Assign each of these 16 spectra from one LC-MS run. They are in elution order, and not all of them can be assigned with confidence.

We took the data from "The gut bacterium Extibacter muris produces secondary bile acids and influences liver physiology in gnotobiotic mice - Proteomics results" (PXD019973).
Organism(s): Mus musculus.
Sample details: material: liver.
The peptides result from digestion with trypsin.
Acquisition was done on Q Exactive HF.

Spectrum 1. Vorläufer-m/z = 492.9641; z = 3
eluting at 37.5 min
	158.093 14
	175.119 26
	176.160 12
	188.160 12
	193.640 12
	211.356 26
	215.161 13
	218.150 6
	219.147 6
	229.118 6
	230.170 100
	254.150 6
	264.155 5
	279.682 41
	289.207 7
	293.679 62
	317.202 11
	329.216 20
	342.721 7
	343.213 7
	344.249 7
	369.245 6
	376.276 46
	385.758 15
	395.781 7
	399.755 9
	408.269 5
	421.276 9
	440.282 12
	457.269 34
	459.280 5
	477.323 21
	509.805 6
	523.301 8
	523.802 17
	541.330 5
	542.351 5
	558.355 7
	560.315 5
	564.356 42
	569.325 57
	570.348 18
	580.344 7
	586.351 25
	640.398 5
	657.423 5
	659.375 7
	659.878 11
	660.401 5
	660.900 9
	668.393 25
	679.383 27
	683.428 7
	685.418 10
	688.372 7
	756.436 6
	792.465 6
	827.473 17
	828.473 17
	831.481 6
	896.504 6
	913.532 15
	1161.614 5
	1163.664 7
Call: (+229.16)-RAEVLDSTK(+229.16) [secure, 99%]
Modifications: a TMT 6/10/11-plex tag on the N-terminus and a TMT 6/10/11-plex tag on K9; Theoretical neutral mass: 1475.8713 Da; Protein: Cytochrome b-c1 complex subunit Rieske, mitochondrial (Uqcrfs1, Q9CR68); Protein positions: 93-101
Interpreted peaks: 193.640 is b1^2 | 229.118 is internal EV | 230.170 is tag ion | 293.679 is b3^2 | 343.213 is b4^2 | 376.276 is y1 | 399.755 is b5^2 | 440.282 is b2-17 | 457.269 is b6^2 | 477.323 is y2 | 558.355 is a3 | 564.356 is y3 | 569.325 is b3-17 | 586.351 is b3 | 657.423 is a4 | 668.393 is b4-17 | 679.383 is y4 | 685.418 is b4 | 792.465 is y5 | 896.504 is b6-17 | 913.532 is b6

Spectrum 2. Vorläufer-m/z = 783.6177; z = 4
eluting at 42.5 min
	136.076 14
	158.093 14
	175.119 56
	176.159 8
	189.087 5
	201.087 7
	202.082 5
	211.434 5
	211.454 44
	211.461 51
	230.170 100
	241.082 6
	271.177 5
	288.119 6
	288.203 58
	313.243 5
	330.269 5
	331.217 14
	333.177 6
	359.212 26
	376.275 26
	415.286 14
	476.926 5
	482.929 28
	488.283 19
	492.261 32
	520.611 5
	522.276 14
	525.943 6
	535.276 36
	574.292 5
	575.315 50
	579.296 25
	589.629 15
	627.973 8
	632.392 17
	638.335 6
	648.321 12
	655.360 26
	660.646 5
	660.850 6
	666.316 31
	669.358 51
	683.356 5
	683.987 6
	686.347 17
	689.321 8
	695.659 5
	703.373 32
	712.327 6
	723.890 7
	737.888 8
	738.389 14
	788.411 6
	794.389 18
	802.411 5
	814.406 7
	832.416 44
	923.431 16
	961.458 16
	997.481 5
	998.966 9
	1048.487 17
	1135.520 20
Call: (+229.16)-EYGSQEGK(+229.16)HEYDDSSEEQSAEIR [secure, 99%]
Modifications: a TMT 6/10/11-plex tag on the N-terminus and a TMT 6/10/11-plex tag on K8; Theoretical neutral mass: 3130.4369 Da; Protein: Isoform 2 of RNA-binding protein 10 (Rbm10, Q99KG3-2); Protein positions: 47-69
Interpreted peaks: 136.076 is Y immonium | 158.093 is y1-17 | 175.119 is y1 | 201.087 is internal AE | 230.170 is tag ion | 271.177 is y2-17 | 288.119 is internal SAE | 288.203 is y2 | 331.217 is a1 | 359.212 is b1 | 415.286 is internal GK(+229.16) | 488.283 is y4 | 492.261 is b9^3 | 522.276 is b2 | 535.276 is b10^3 | 575.315 is y5 | 579.296 is b3 | 589.629 is b11^3 | 627.973 is b12^3 | 648.321 is b4-18 | 660.850 is b8-17^2 | 666.316 is b13^3 | 669.358 is b8^2 | 686.347 is y6-17 | 703.373 is y6 | 737.888 is b9^2 | 738.389 is b9^2+i | 794.389 is b5 | 802.411 is b10^2 | 814.406 is y7-18 | 832.416 is y7 | 923.431 is b6 | 961.458 is y8 | 998.966 is b13^2 | 1048.487 is y9 | 1135.520 is y10

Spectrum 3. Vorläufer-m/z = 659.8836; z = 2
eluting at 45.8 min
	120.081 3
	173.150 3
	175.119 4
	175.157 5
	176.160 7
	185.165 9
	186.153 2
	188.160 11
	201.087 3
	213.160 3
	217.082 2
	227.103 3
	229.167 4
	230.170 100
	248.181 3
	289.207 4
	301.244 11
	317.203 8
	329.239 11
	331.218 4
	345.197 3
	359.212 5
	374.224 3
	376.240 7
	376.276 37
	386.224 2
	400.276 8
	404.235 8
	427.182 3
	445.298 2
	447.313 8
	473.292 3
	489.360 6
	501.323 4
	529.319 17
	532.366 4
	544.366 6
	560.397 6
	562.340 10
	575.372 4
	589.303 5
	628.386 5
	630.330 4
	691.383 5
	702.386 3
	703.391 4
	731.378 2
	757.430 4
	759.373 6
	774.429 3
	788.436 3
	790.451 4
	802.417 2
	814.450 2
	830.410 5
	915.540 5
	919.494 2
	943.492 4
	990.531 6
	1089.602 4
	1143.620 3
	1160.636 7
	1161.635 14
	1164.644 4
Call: (+229.16)-VAEVEGEK(+229.16) [secure, 99%]
Modifications: a TMT 6/10/11-plex tag on the N-terminus and a TMT 6/10/11-plex tag on K8; Theoretical neutral mass: 1317.7546 Da; Protein: Mitochondrial proton/calcium exchanger protein (Letm1, Q9Z2I0); Protein positions: 451-458
Interpreted peaks: 230.170 is tag ion | 301.244 is a1 | 329.239 is b1 | 376.276 is y1 | 400.276 is b2 | 501.323 is a3 | 529.319 is b3 | 562.340 is y3 | 628.386 is b4 | 691.383 is y4 | 757.430 is b5 | 790.451 is y5 | 814.450 is b6 | 919.494 is y6 | 943.492 is b7 | 990.531 is y7

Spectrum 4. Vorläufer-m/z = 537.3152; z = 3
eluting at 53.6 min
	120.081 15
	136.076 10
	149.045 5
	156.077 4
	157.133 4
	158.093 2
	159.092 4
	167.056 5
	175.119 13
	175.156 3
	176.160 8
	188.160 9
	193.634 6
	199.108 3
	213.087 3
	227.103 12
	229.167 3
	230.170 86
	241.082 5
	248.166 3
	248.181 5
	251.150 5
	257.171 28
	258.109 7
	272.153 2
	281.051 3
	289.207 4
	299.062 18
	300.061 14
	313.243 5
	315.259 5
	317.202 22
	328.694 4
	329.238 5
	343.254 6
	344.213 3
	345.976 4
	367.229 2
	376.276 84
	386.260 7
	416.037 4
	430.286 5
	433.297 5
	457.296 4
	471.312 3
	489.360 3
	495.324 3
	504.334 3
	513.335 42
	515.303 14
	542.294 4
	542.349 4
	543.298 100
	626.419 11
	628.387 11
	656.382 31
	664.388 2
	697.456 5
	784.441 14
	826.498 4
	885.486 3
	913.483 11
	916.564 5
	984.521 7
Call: (+229.16)-SPEIQEALHK(+229.16) [secure, 99%]
Modifications: a TMT 6/10/11-plex tag on the N-terminus and a TMT 6/10/11-plex tag on K10; Theoretical neutral mass: 1608.9241 Da; Protein: Sterol 26-hydroxylase, mitochondrial (Cyp27a1, Q9DBG1); Protein positions: 356-365
Interpreted peaks: 199.108 is internal PE-28 | 227.103 is internal PE | 230.170 is tag ion | 251.150 is internal LH | 257.171 is y2^2 | 258.109 is internal QE | 289.207 is a1 | 317.202 is b1 | 376.276 is y1 | 386.260 is a2 | 495.324 is y2-18 | 513.335 is y2 | 515.303 is a3 | 543.298 is b3 | 626.419 is y3 | 628.387 is a4 | 656.382 is b4 | 697.456 is y4 | 784.441 is b5 | 826.498 is y5 | 885.486 is a6 | 913.483 is b6 | 984.521 is b7

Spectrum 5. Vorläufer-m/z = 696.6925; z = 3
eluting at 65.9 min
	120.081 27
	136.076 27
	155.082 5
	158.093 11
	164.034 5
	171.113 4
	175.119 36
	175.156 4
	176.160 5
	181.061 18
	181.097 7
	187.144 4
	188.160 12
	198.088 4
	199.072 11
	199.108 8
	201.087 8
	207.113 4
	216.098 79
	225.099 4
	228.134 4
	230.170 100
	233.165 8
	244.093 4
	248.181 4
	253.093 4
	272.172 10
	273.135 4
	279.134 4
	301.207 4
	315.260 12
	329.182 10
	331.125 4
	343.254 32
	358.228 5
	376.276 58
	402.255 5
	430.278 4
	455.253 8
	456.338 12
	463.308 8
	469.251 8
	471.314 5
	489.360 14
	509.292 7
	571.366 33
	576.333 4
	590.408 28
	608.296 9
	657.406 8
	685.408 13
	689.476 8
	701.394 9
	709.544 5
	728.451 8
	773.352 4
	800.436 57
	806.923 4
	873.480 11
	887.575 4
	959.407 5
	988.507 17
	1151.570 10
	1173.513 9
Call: (+229.16)-LIDNDHYDSENIAAIR [secure, 99%]
Modifications: a TMT 6/10/11-plex tag on the N-terminus; Theoretical neutral mass: 2087.0486 Da; Protein: Spectrin alpha chain, erythrocytic 1 (Spta1, P08032); Protein positions: 540-555
Interpreted peaks: 136.076 is Y immonium | 158.093 is y1-17 | 175.119 is y1 | 230.170 is tag ion | 315.260 is a1 | 331.125 is internal SEN | 343.254 is b1 | 430.278 is y4 | 456.338 is b2 | 469.251 is b6^2 | 571.366 is b3 | 608.296 is b8^2 | 657.406 is y6 | 685.408 is b4 | 773.352 is b11^2 | 800.436 is b5 | 873.480 is y8 | 988.507 is y9 | 1151.570 is y10

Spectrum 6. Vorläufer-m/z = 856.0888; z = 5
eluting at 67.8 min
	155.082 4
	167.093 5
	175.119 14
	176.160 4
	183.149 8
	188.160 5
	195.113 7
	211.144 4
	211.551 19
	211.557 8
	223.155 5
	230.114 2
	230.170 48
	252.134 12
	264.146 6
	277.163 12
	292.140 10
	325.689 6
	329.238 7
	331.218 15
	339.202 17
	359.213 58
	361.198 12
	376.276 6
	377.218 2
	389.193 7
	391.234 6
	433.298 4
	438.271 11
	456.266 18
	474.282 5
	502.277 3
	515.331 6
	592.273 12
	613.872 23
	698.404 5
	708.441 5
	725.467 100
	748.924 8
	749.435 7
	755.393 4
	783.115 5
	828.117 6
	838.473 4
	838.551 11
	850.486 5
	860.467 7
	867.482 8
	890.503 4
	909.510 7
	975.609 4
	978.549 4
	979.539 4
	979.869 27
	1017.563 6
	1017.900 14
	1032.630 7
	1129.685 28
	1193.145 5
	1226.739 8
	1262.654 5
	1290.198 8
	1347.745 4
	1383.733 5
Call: (+229.16)-EPPPVTQPENK(+229.16)PESK(+229.16)PGPAGPDLPPGHIPIQVIR [probable, 90%]
Modifications: a TMT 6/10/11-plex tag on the N-terminus, a TMT 6/10/11-plex tag on K11 and a TMT 6/10/11-plex tag on K15; Theoretical neutral mass: 4275.3988 Da; Protein: BAG family molecular chaperone regulator 3 (Bag3, Q9JLV1); Protein positions: 315-348
Interpreted peaks: 155.082 is internal PG | 175.119 is y1 | 183.149 is internal LP-28 | 195.113 is internal PP | 211.144 is internal LP | 230.114 is internal TQ | 230.170 is tag ion | 252.134 is internal PGP | 292.140 is internal PGH | 331.218 is a1 | 339.202 is internal PIQ | 359.213 is b1 | 389.193 is internal PPGH | 391.234 is internal PPPV | 438.271 is internal PIQV | 456.266 is b2 | 502.277 is internal PPGHI | 515.331 is y4 | 613.872 is y11^2 | 698.404 is internal PENK(+229.16) | 708.441 is y6-17 | 725.467 is y6 | 749.435 is b5 | 838.473 is b11^2 | 838.551 is y7 | 850.486 is b6 | 975.609 is y8 | 978.549 is b7 | 979.869 is b22^3 | 1017.563 is b23^3 | 1017.900 is b23^3+i | 1032.630 is y9 | 1129.685 is y10 | 1226.739 is y11

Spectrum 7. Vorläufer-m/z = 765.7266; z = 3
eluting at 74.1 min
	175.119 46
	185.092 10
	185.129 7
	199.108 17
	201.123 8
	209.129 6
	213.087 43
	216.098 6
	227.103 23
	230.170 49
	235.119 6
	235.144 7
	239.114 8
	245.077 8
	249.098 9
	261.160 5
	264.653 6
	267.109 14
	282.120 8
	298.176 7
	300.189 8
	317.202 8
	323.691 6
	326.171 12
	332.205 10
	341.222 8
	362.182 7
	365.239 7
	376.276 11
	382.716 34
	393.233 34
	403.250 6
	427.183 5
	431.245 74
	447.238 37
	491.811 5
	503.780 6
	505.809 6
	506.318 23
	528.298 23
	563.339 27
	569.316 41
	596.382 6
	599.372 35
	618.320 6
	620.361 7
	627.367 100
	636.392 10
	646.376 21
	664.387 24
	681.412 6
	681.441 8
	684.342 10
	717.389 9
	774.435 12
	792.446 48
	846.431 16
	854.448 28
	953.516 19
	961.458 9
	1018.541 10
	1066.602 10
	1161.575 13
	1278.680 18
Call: (+229.16)-SNPVHEIQSLDEVTNLDR [probable, 90%]
Modifications: a TMT 6/10/11-plex tag on the N-terminus; Theoretical neutral mass: 2294.1705 Da; Protein: Endoplasmic reticulum resident protein 44 (Erp44, Q9D1Q6); Protein positions: 141-158
Interpreted peaks: 175.119 is y1 | 230.170 is tag ion | 317.202 is b1 | 382.716 is b5^2 | 403.250 is a2 | 431.245 is b2 | 447.238 is b6^2 | 503.780 is b7^2 | 528.298 is b3 | 599.372 is a4 | 618.320 is y5 | 627.367 is b4 | 717.389 is y6 | 846.431 is y7 | 961.458 is y8 | 1161.575 is y10

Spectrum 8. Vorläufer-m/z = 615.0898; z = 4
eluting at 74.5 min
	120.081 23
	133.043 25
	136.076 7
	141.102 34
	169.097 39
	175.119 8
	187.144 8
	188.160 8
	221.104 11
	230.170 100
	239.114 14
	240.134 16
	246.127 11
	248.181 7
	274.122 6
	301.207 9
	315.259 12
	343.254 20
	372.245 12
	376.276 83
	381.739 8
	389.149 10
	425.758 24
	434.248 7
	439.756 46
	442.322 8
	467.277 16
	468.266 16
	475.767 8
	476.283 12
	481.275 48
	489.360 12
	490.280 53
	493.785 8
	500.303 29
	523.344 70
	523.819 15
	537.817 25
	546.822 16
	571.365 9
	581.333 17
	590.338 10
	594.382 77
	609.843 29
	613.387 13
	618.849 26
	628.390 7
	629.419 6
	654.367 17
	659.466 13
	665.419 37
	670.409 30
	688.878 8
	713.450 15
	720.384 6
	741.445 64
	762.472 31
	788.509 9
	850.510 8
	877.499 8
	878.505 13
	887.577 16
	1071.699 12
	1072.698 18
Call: (+229.16)-AAQIGAHTLSGAC(+57.02)LDPAAFK(+229.16) [secure, 99%]
Modifications: a TMT 6/10/11-plex tag on the N-terminus, carbamidomethylation on C13 and a TMT 6/10/11-plex tag on K20; Theoretical neutral mass: 2456.3252 Da; Protein: Electron transfer flavoprotein-ubiquinone oxidoreductase, mitochondrial (Etfdh, Q921G7); Protein positions: 105-124
Interpreted peaks: 120.081 is F immonium | 133.043 is C(cam) immonium | 141.102 is internal PA-28 | 169.097 is internal PA | 221.104 is internal HT-18 | 230.170 is tag ion | 239.114 is internal HT | 240.134 is internal PAA | 246.127 is internal C(+57.02)L-28 | 274.122 is internal C(+57.02)L | 301.207 is b1 | 372.245 is b2 | 376.276 is y1 | 381.739 is y5^2 | 389.149 is internal C(+57.02)LD | 439.756 is b7^2 | 481.275 is b8-18^2 | 490.280 is b8^2 | 500.303 is b3 | 523.344 is y2 | 537.817 is b9-18^2 | 546.822 is b9^2 | 581.333 is b10-18^2 | 590.338 is b10^2 | 594.382 is y3 | 609.843 is b11-18^2 | 613.387 is b4 | 618.849 is b11^2 | 654.367 is b12^2 | 665.419 is y4 | 670.409 is b5 | 713.450 is a6 | 741.445 is b6 | 762.472 is y5 | 850.510 is a7 | 877.499 is y6 | 878.505 is b7
Likely co-fragmented peptide: (+229.16)-IVEGILK(+229.16)/2 at m/z 615.42, with 442.322 is b2 | 489.360 is y2 | 571.365 is b3 | 628.390 is b4 | 659.466 is y4 | 788.509 is y5 | 887.577 is y6

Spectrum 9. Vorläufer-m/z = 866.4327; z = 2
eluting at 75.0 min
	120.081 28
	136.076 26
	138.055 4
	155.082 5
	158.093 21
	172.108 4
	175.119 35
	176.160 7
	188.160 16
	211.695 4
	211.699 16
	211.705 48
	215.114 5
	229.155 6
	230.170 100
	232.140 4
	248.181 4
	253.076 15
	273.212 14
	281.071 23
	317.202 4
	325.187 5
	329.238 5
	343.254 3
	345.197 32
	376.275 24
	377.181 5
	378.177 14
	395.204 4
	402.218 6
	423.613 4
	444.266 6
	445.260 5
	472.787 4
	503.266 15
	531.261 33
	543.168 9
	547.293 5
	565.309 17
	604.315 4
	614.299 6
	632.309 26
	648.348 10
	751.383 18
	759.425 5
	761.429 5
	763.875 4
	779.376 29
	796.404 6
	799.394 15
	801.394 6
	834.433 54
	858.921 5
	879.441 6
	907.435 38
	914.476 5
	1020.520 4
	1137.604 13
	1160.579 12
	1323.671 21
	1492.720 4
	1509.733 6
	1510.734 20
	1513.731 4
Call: (+229.16)-DGETFQLM(+15.99)GLYGR [secure, 99%]
Modifications: a TMT 6/10/11-plex tag on the N-terminus and oxidation on M8; Theoretical neutral mass: 1730.8501 Da
Interpreted peaks: 120.081 is F immonium | 136.076 is Y immonium | 158.093 is y1-17 | 175.119 is y1 | 215.114 is y2-17 | 230.170 is tag ion | 232.140 is y2 | 317.202 is a1 | 345.197 is b1 | 377.181 is internal TFQ | 378.177 is y3-17 | 395.204 is y3 | 402.218 is b2 | 503.266 is a3 | 531.261 is b3 | 565.309 is y5 | 604.315 is a4 | 614.299 is b4-18 | 632.309 is b4 | 648.348 is y6-64 | 751.383 is a5 | 761.429 is y7-64 | 779.376 is b5 | 834.433 is prec-64^2 | 879.441 is a6 | 907.435 is b6 | 1020.520 is b7 | 1137.604 is y10-64 | 1160.579 is b9-64 | 1323.671 is y12-64

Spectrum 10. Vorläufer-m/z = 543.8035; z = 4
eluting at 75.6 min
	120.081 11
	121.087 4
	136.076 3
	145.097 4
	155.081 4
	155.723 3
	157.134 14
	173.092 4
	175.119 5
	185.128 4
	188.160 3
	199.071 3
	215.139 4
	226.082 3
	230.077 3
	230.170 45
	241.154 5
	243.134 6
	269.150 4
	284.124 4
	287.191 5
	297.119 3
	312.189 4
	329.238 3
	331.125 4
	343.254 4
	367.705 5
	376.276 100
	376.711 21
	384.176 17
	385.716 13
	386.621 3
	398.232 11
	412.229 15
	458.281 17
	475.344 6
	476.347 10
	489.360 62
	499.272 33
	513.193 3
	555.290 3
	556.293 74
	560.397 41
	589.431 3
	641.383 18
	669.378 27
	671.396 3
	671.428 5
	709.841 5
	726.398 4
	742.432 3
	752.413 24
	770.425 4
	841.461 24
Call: (+229.16)-GPDGLTALEATDNQAIK(+229.16) [secure, 99%]
Modifications: a TMT 6/10/11-plex tag on the N-terminus and a TMT 6/10/11-plex tag on K17; Theoretical neutral mass: 2171.1840 Da; Protein: Myotrophin (Mtpn, P62774); Protein positions: 98-114
Interpreted peaks: 145.097 is internal TA-28 | 155.081 is internal TA-18 | 157.134 is internal AL-28 | 173.092 is internal TA | 185.128 is internal AL | 215.139 is internal LT | 230.077 is internal DN | 230.170 is tag ion | 243.134 is internal LE | 287.191 is b1 | 331.125 is internal TDN | 376.276 is y1 | 489.360 is y2 | 499.272 is b3 | 556.293 is b4 | 560.397 is y3 | 641.383 is a5 | 669.378 is b5 | 671.428 is y4-17 | 742.432 is a6 | 752.413 is y12^2 | 770.425 is b6 | 841.461 is b7

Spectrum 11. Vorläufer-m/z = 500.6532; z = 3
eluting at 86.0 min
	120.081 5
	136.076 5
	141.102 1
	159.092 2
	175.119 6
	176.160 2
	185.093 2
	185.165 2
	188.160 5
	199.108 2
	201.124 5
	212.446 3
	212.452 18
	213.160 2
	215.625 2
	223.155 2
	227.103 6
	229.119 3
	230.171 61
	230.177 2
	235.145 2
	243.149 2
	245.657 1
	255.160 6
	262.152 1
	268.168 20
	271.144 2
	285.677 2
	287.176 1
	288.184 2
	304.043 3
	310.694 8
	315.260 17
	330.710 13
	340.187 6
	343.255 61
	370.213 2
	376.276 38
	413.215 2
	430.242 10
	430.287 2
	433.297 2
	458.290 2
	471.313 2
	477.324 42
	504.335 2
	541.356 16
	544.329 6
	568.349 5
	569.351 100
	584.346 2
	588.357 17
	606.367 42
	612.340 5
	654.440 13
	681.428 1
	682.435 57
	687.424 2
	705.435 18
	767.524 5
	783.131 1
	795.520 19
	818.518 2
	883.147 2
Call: (+229.16)-LPEILVETK(+229.16) [secure, 99%]
Modifications: a TMT 6/10/11-plex tag on the N-terminus and a TMT 6/10/11-plex tag on K9; Theoretical neutral mass: 1498.9376 Da; Protein: Probable D-lactate dehydrogenase, mitochondrial (Ldhd, Q7TNG8); Protein positions: 375-383
Interpreted peaks: 185.165 is internal LV-28 | 199.108 is internal PE-28 | 201.124 is internal VE-28 | 213.160 is internal LV | 227.103 is internal PE | 229.119 is internal VE | 230.171 is tag ion | 315.260 is a1 | 340.187 is internal PEI | 343.255 is b1 | 376.276 is y1 | 477.324 is y2 | 541.356 is a3 | 569.351 is b3 | 588.357 is y3-18 | 606.367 is y3 | 654.440 is a4 | 682.435 is b4 | 687.424 is y4-18 | 705.435 is y4 | 767.524 is a5 | 795.520 is b5 | 818.518 is y5

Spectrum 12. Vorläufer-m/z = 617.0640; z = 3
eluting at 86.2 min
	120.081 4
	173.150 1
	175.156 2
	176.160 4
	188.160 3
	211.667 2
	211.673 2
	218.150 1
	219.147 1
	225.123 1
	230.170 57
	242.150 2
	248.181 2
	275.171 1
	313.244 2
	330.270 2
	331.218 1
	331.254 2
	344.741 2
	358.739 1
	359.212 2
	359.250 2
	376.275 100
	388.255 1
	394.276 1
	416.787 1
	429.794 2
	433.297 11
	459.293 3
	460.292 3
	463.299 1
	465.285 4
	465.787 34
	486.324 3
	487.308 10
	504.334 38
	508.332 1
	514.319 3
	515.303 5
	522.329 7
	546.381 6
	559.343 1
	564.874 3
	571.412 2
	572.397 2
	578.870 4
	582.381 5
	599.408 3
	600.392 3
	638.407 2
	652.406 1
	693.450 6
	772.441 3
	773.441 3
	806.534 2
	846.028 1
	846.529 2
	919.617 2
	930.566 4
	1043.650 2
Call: (+229.16)-EK(+229.16)VDLLFLGK(+229.16) [secure, 99%]
Modifications: a TMT 6/10/11-plex tag on the N-terminus, a TMT 6/10/11-plex tag on K2 and a TMT 6/10/11-plex tag on K10; Theoretical neutral mass: 1848.1693 Da
Interpreted peaks: 120.081 is F immonium | 230.170 is tag ion | 331.218 is a1 | 358.739 is b2^2 | 359.212 is b1 | 359.250 is y1-17 | 376.275 is y1 | 433.297 is y2 | 465.787 is b4^2 | 522.329 is b5^2 | 546.381 is y3 | 578.870 is b6^2 | 652.406 is b7^2 | 693.450 is y4 | 806.534 is y5 | 919.617 is y6 | 930.566 is b4 | 1043.650 is b5

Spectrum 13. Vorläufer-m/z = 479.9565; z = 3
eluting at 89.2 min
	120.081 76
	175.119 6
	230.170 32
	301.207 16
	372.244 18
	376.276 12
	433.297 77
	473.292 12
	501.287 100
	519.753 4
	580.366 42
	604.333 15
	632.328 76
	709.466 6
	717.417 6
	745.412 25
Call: (+229.16)-AAEMLLFGK(+229.16) [secure, 99%]
Modifications: a TMT 6/10/11-plex tag on the N-terminus and a TMT 6/10/11-plex tag on K9; Theoretical neutral mass: 1436.8467 Da
Interpreted peaks: 120.081 is F immonium | 230.170 is tag ion | 301.207 is b1 | 372.244 is b2 | 376.276 is y1 | 433.297 is y2 | 473.292 is a3 | 501.287 is b3 | 580.366 is y3 | 604.333 is a4 | 632.328 is b4 | 717.417 is a5 | 745.412 is b5

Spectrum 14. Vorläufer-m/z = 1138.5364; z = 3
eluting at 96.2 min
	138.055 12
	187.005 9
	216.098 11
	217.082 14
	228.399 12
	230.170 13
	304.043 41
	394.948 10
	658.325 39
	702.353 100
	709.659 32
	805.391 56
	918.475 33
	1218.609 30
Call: (+229.16)-TPDDFLNSVDEMDTGDTISQSTLPSQQSR [uncertain, 60%]
Interpreted peaks: 216.098 is internal SQ | 217.082 is internal DT | 230.170 is tag ion | 658.325 is b4 | 702.353 is y6 | 805.391 is b5 | 918.475 is b6 | 1218.609 is b9

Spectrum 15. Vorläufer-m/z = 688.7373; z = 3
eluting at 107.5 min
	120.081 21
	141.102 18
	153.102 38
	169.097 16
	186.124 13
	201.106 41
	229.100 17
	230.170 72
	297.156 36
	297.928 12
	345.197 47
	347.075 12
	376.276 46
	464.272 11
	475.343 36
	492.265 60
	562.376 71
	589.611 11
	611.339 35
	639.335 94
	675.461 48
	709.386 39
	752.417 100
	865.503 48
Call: (+229.16)-DFFLLPAQPMISVK(+229.16) [secure, 99%]
Modifications: a TMT 6/10/11-plex tag on the N-terminus and a TMT 6/10/11-plex tag on K14; Theoretical neutral mass: 2063.1895 Da; Protein: Kynurenine 3-monooxygenase (Kmo, Q91WN4); Protein positions: 276-289
Interpreted peaks: 120.081 is F immonium | 141.102 is internal PA-28 | 169.097 is internal PA | 201.106 is internal PM-28 | 229.100 is internal PM | 230.170 is tag ion | 297.156 is internal PAQ | 345.197 is b1 | 376.276 is y1 | 464.272 is a2 | 475.343 is y2 | 492.265 is b2 | 562.376 is y3 | 611.339 is a3 | 639.335 is b3 | 675.461 is y4 | 752.417 is b4 | 865.503 is b5

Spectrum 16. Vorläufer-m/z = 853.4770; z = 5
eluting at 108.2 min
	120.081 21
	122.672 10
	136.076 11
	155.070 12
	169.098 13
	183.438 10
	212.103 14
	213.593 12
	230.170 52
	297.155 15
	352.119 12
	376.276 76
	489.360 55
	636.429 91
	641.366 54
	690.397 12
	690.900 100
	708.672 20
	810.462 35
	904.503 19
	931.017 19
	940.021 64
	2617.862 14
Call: (+229.16)-FAAEEFK(+229.16)VPAATSAIITNDGIGINPAQTAGNVFLK(+229.16) [uncertain, 60%]
Interpreted peaks: 120.081 is F immonium | 169.098 is internal PA | 212.103 is internal NP | 230.170 is tag ion | 297.155 is internal PAQ | 376.276 is y1 | 489.360 is y2 | 636.429 is y3 | 641.366 is b7^2 | 690.900 is b8^2 | 810.462 is b11^2 | 904.503 is b13^2 | 931.017 is b14-18^2 | 940.021 is b14^2